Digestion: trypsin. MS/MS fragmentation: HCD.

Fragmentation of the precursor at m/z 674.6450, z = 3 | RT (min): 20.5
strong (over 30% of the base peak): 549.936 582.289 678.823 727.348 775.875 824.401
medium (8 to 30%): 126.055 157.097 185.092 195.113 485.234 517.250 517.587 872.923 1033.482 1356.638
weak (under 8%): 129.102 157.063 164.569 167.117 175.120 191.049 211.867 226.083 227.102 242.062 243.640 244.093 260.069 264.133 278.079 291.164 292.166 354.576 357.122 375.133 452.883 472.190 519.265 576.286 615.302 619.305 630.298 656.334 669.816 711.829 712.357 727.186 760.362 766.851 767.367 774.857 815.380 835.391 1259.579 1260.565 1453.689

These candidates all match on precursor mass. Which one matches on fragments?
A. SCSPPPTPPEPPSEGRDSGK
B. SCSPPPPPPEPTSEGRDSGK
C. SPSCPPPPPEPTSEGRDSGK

B. Number of matched b and y ions: 12 for A, 18 for B and 16 for C.

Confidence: 0.99
Marked peaks: 775.875 y15++; 727.348 y14++; 824.401 y16++; 582.289 y17+++; 678.823 y13++; 517.250 y10++; 195.113 internal PP; 157.097 internal SP-CO; 185.092 internal SP; 1033.482 y10; 1356.638 y13; 872.923 y17++; 167.117 internal PP-CO; 1453.689 y14; 260.069 b3-H2O; 1259.579 y12; 278.079 b3; 630.298 y12++; 357.122 b4-H2O; 191.049 b2; 835.391 y8; 129.102 y1-H2O; 767.367 y15-NH3++; 472.190 b5; 292.166 internal PPP; 227.102 internal PE; 291.164 y3; 375.133 b4; 669.816 y13-H2O++; 619.305 y6